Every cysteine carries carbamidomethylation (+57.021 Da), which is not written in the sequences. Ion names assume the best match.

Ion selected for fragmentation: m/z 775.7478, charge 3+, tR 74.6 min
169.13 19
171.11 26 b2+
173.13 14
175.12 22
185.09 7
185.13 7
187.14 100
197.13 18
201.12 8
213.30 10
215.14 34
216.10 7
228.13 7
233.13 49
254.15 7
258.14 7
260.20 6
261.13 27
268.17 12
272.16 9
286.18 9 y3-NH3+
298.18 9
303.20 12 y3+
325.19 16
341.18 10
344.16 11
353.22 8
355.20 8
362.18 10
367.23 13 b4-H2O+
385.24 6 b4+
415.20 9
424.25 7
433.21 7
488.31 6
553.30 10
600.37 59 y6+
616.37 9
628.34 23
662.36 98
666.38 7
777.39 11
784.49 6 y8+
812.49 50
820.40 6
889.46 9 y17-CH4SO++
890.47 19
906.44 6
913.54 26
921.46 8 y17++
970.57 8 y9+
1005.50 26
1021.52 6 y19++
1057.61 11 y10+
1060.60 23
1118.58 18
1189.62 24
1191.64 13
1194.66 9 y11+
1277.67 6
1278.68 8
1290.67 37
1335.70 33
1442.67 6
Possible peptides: {"VAITVNTADVM(+15.99)HSWAIPSLGVK": "fairly high"}
Modifications: oxidation on M11
Monoisotopic mass: 2324.2199 Da
Precursor mass error: +0.7 ppm
Share of listed intensity explained: 16%
Bond coverage: 10 of 21
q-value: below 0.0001
Protein match: Cytochrome c oxidase subunit 2 (COX2, A0A1P8NLX1)
Protein's organism: Dreissena polymorpha
Observed mass: 2324.222 Da
Probable second peptide in the scan: M(+15.99)ITALDLDPNLYR, 2+, precursor 775.90. Ions: 175.12 is y1+, 261.13 is b2+, 362.18 is b3+, 433.21 is b4+, 662.36 is y5+, 777.39 is y6+, 890.47 is y7+, 1005.50 is y8+, 1118.58 is y9+, 1189.62 is y10+, 1290.67 is y11+

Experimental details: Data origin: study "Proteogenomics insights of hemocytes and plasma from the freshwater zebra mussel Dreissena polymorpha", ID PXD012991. Species: Dreissena polymorpha. Proteins were proteolysed with trypsin. Instrument of acquisition: Q Exactive.